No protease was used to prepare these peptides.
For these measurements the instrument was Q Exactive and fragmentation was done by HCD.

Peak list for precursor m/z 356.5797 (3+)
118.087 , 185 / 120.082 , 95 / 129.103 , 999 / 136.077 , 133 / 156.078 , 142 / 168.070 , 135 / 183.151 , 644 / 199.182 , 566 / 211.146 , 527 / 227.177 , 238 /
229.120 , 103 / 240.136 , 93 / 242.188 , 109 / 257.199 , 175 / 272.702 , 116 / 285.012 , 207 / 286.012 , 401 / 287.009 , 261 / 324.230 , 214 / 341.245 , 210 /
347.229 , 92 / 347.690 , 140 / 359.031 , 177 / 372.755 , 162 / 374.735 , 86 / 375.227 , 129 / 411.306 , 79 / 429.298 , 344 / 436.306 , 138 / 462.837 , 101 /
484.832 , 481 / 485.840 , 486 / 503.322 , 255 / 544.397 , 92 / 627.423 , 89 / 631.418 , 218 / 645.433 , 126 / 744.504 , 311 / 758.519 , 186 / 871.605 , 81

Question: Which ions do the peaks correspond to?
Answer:
118.087: y_1 +V
375.227: y_3 +KE
503.322: y_4 +K
631.418: y_5 +K
744.504: y_6 +L
372.755: y_6^2
429.298: y_7^2 +I
485.840: y_8^2 +L
211.146: b_2 +PL
324.230: b_3 +I
411.306: b_7^2
229.120: y_2-18
183.151: a_2

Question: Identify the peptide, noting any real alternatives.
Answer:
1. PLILKKKEV, 99%

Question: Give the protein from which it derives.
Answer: CDGSH iron-sulfur domain-containing protein 2 (CISD2, Q8N5K1), residues 127 to 135.

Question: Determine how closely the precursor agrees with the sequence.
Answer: Compared with the calculated m/z (356.5777), the error amounts to +5.5 ppm.

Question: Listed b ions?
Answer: b2, b3 and b7.